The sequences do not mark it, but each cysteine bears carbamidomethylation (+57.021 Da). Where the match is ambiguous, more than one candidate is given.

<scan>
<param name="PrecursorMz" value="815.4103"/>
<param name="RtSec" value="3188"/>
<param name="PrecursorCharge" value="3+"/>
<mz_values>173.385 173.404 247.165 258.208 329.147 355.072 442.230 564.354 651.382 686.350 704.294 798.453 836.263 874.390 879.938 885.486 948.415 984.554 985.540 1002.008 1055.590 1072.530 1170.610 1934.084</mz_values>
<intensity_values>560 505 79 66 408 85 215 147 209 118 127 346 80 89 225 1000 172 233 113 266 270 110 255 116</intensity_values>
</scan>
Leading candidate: AEQLPFPDQTFDAVSFSYLLR
Confidence: 0.99
Modified residues: none
Chemical formula: C114H166N26O34
Calculated monoisotopic mass: 2443.2060 Da
Mass error: +1.3 ppm
Share of listed intensity explained: 66%
From protein: Demethylmenaquinone methyltransferase (ubiE4, A0A0D8FTQ8)
Marked peaks:
mz,ion
329.147,b3
442.230,b4
564.354,y4
651.382,y5
686.350,b6
704.294,internal-PDQTFD
798.453,y6
879.938,y15^2
885.486,y7
984.554,y8
1002.008,y17^2
1055.590,y9
1170.610,y10

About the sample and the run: The sample was obtained from Ferrimicrobium acidiphilum DSM 19497. Experimental condition: run type: fraction series; strain: DSM 19497; material: cells; fraction: basic reverse phase fraction 02. Peptides were generated by digestion with trypsin. Instrument = Orbitrap Fusion; fragmentation = HCD.